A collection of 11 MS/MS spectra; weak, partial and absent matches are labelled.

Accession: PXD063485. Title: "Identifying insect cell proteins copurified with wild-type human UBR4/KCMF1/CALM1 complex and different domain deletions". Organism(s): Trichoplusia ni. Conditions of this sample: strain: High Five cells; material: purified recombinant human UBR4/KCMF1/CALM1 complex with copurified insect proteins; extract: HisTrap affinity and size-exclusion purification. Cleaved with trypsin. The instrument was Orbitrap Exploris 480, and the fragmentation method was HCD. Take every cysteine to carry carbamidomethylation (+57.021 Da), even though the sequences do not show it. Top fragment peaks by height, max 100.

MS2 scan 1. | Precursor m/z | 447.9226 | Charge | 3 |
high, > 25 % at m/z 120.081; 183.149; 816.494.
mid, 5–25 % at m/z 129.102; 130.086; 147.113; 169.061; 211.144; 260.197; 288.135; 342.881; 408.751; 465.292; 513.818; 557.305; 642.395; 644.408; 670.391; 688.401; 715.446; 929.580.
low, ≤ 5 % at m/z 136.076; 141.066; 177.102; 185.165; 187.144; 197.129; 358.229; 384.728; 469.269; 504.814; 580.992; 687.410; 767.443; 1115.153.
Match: unassigned
Measured neutral mass: 1340.746 Da

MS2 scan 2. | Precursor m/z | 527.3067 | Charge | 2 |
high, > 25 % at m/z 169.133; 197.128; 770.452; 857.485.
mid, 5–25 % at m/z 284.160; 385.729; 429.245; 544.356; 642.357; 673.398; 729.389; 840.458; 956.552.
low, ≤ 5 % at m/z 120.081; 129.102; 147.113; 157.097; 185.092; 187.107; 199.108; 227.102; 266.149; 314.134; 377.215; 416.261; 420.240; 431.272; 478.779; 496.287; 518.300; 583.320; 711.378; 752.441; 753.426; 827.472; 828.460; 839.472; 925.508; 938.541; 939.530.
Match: none found
Measured neutral mass: 1052.599 Da

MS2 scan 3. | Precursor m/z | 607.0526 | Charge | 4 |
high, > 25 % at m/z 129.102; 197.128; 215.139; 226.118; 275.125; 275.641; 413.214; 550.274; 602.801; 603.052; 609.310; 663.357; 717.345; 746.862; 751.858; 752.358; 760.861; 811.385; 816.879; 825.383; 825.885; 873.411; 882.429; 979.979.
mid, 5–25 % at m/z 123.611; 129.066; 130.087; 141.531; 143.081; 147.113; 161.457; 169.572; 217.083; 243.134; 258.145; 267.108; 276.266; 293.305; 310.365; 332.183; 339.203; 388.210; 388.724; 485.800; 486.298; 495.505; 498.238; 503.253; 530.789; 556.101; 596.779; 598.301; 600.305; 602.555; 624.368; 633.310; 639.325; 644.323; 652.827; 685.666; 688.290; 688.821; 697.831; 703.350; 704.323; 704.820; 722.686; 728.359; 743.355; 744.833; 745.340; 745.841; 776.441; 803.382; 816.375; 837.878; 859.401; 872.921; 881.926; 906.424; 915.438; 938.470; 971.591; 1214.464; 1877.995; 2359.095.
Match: CWRLSFQEQERELIKDCK
P(correct): 0.70
Measured neutral mass: 2424.181 Da
Annotated peaks:
* 129.102 = y1-H2O
* 130.087 = y1-NH3
* 147.113 = y1
* 275.641 = y4^2
* 332.183 = y5^2
* 388.724 = y6^2
* 550.274 = y4
* 598.301 = b4-H2O
* 602.555 = precursor-H2O^4
* 602.801 = precursor-NH3^4
* 603.052 = precursor-NH3^4 M+1
* 663.357 = y5
* 703.350 = b5
* 751.858 = b11-H2O^2
* 752.358 = b11-NH3^2
* 760.861 = b11^2
* 776.441 = y6
* 816.375 = b12-H2O^2
* 816.879 = b12-NH3^2
* 825.383 = b12^2
* 825.885 = b12^2 M+1
* 872.921 = b13-H2O^2
* 873.411 = b13-NH3^2
* 881.926 = b13^2
* 882.429 = b13^2 M+1
* 938.470 = b14^2

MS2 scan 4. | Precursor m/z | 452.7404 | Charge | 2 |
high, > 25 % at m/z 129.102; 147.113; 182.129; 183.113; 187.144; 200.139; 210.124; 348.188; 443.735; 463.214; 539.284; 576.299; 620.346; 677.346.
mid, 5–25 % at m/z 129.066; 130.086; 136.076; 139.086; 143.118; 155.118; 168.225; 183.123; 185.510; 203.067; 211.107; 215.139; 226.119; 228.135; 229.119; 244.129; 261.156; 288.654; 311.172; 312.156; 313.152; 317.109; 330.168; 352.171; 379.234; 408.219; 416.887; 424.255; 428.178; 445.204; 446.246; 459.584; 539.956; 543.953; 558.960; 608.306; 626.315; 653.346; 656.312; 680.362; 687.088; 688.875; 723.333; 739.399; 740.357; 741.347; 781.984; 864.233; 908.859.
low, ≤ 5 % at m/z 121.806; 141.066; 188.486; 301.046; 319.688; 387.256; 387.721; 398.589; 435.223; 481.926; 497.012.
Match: QVTLDSNK
P(correct): 0.98
Mods: none
Bond coverage: 6 of 7
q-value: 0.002
Protein's organism: Trichoplusia ni
Measured neutral mass: 903.466 Da
Annotated peaks:
* 129.102 = y1-H2O
* 130.086 = y1-NH3
* 147.113 = y1
* 187.144 = TL-CO internal
* 200.139 = a2
* 203.067 = DS internal
* 210.124 = b2-H2O
* 211.107 = b2-NH3
* 215.139 = TL internal
* 228.135 = b2
* 229.119 = LD internal
* 244.129 = y2-NH3
* 261.156 = y2
* 288.654 = y5^2
* 311.172 = b3-H2O
* 312.156 = b3-NH3
* 317.109 = DSN internal
* 330.168 = y6-H2O^2
* 348.188 = y3
* 424.255 = b4-H2O
* 443.735 = precursor-H2O^2
* 445.204 = y4-H2O
* 463.214 = y4
* 539.284 = b5-H2O
* 576.299 = y5
* 626.315 = b6-H2O
* 677.346 = y6
* 740.357 = b7-H2O
* 741.347 = b7-NH3

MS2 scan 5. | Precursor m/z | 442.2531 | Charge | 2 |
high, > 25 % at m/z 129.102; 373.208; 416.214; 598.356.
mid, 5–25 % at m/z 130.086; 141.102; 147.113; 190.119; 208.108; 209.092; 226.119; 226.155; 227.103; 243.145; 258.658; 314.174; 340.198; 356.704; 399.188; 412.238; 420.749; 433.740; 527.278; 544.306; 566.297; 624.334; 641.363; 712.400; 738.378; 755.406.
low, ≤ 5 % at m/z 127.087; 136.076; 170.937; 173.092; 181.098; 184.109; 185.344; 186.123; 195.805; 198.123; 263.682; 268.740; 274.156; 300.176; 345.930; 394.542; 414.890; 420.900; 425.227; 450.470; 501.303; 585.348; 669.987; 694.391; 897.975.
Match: no peptide assigned
Measured neutral mass: 882.492 Da

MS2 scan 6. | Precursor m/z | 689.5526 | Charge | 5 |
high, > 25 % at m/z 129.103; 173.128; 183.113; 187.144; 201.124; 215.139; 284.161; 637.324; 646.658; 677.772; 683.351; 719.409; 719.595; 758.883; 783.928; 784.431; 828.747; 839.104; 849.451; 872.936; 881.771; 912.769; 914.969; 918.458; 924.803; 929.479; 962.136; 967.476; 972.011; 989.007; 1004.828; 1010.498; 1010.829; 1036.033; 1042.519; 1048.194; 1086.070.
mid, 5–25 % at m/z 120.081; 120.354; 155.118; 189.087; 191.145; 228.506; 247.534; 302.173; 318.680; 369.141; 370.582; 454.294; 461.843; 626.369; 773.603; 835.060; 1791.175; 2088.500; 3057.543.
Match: LSTLEEQESEKVELMMEWLNHRLRDVTK
P(correct): 0.90
Mods: none
Bond coverage: 10 of 27
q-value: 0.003
Protein's organism: Trichoplusia ni
Measured neutral mass: 3442.727 Da
Annotated peaks:
* 129.103 = y1-H2O
* 173.128 = a2
* 183.113 = b2-H2O
* 201.124 = b2
* 284.161 = b3-H2O
* 302.173 = b3
* 626.369 = y10^2
* 719.409 = y11^2
* 783.928 = y12^2
* 784.431 = y12^2 M+1
* 849.451 = y13^2
* 914.969 = y14^2
* 967.476 = y23^3
* 1010.498 = y24^3
* 1010.829 = y24^3 M+1
* 1036.033 = y16^2
* 1048.194 = y25^3

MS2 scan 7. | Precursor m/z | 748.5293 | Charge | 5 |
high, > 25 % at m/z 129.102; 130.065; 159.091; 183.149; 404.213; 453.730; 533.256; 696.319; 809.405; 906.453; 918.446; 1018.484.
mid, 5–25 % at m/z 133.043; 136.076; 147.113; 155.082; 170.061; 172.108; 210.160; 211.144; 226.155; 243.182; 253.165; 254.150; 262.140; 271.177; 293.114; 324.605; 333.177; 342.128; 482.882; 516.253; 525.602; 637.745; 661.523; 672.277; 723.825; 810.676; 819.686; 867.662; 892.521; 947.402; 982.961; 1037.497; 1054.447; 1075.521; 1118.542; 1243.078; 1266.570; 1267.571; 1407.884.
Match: unassigned
Measured neutral mass: 3737.610 Da

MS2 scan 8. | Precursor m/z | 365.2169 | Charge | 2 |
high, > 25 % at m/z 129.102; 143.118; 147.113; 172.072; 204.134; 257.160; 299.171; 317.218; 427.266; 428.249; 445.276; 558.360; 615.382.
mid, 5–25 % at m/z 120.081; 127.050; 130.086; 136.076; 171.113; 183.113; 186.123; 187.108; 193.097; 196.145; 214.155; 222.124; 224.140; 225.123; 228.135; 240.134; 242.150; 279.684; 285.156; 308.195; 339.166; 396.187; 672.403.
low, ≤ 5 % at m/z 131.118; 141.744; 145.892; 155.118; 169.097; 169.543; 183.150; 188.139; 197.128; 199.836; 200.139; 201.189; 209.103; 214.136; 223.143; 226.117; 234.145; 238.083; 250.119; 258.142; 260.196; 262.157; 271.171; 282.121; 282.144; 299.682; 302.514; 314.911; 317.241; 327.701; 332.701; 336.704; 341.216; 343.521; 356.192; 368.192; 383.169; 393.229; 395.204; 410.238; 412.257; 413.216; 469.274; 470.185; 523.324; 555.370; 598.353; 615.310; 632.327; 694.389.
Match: GGGLQLGK
P(correct): 0.98
Mods: none
Bond coverage: 7 of 7
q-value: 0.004
Measured neutral mass: 728.419 Da
Annotated peaks:
* 129.102 = y1-H2O
* 130.086 = y1-NH3
* 143.118 = GL-CO internal
* 147.113 = y1
* 171.113 = GL internal
* 172.072 = b3
* 186.123 = y2-H2O
* 187.108 = y2-NH3
* 204.134 = y2
* 214.155 = LQ-CO internal
* 223.143 = y4^2
* 228.135 = GGL internal
* 242.150 = LQ internal
* 257.160 = a4
* 271.171 = y5-NH3^2
* 279.684 = y5^2
* 285.156 = b4
* 299.171 = GLQ internal
* 299.682 = y6-NH3^2
* 308.195 = y6^2
* 317.218 = y3
* 336.704 = y7^2
* 356.192 = GGLQ internal
* 395.204 = b5-H2O
* 396.187 = b5-NH3
* 412.257 = GLQL internal
* 413.216 = b5
* 427.266 = y4-H2O
* 428.249 = y4-NH3
* 445.276 = y4
* 558.360 = y5
* 598.353 = y6-NH3
* 615.382 = y6
* 672.403 = y7

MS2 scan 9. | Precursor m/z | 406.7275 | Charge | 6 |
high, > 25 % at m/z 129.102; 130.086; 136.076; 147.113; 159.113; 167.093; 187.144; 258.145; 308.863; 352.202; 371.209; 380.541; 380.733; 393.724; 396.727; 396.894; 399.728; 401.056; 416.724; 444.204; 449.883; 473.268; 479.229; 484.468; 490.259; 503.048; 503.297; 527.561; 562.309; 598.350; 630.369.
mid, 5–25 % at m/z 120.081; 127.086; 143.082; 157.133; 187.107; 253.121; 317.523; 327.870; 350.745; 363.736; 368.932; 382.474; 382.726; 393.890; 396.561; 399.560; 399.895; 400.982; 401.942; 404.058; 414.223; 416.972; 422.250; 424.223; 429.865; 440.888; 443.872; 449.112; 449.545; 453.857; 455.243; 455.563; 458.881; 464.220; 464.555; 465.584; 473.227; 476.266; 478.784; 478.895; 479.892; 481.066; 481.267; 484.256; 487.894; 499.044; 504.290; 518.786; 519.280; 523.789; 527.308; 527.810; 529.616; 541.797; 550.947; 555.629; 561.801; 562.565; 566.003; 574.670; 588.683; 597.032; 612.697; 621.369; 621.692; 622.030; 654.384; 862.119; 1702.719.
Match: no peptide assigned
Measured neutral mass: 2434.321 Da

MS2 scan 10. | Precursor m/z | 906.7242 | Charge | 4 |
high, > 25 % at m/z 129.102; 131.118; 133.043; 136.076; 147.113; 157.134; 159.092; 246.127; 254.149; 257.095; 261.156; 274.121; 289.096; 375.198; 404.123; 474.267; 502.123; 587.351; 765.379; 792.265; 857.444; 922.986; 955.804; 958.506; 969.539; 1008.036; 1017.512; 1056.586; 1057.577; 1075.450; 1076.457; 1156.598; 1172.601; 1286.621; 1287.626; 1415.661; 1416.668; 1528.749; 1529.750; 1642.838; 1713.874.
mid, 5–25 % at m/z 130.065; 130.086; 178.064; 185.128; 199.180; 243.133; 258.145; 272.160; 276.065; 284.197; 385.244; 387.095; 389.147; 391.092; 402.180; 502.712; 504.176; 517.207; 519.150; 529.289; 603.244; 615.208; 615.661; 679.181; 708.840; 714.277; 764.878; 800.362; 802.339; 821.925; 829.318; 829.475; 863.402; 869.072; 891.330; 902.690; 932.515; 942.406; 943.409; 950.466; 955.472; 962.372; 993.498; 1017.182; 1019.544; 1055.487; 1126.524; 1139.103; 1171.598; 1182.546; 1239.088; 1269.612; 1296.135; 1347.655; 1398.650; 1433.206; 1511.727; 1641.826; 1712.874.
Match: ATVIYPLCESNVYVVAPGANVHIHSPLVEEFAK
P(correct): 0.90
Mods: only the fixed ones
Bond coverage: 11 of 32
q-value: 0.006
Protein's organism: Trichoplusia ni
Measured neutral mass: 3622.868 Da
Annotated peaks:
* 129.102 = y1-H2O
* 130.086 = y1-NH3
* 133.043 = Imm-C(cam)
* 136.076 = Imm-Y
* 147.113 = y1
* 254.149 = b3-H2O
* 272.160 = b3
* 385.244 = b4
* 615.661 = y17^3
* 922.986 = y17^2
* 932.515 = y8
* 958.506 = y18^2
* 1008.036 = y19^2
* 1019.544 = y9
* 1057.577 = y20^2
* 1139.103 = y21^2
* 1156.598 = y10
* 1347.655 = b12

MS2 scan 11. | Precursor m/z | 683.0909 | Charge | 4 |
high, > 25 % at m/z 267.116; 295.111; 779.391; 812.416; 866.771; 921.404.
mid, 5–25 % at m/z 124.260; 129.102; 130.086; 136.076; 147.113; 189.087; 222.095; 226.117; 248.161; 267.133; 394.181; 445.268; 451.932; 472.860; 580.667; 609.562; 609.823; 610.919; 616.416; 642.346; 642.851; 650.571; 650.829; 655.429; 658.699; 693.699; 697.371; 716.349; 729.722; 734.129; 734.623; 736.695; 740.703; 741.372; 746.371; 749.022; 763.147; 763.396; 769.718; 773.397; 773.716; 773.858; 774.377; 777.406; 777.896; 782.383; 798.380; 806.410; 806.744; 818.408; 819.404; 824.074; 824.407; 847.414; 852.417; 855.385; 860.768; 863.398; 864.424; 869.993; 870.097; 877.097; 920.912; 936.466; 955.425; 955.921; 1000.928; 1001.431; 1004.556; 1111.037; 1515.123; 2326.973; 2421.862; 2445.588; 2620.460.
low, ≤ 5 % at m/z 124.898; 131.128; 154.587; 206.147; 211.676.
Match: MYVVCGAIRRMGESDDCIVRLTK
P(correct): 0.90
Mods: only the fixed ones
Bond coverage: 10 of 22
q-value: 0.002
Protein's organism: Trichoplusia ni
Measured neutral mass: 2728.334 Da
Annotated peaks:
* 129.102 = y1-H2O
* 130.086 = y1-NH3
* 136.076 = Imm-Y
* 147.113 = y1
* 248.161 = y2
* 267.116 = a2
* 295.111 = b2
* 394.181 = b3
* 445.268 = y7^2
* 609.562 = y21^4
* 616.416 = y5
* 746.371 = y19^3
* 779.391 = y20^3
* 812.416 = y21^3
* 863.398 = b15^2
* 866.771 = y22^3
* 920.912 = b16^2
* 1000.928 = b17^2
* 1001.431 = b17^2 M+1
* 1004.556 = y8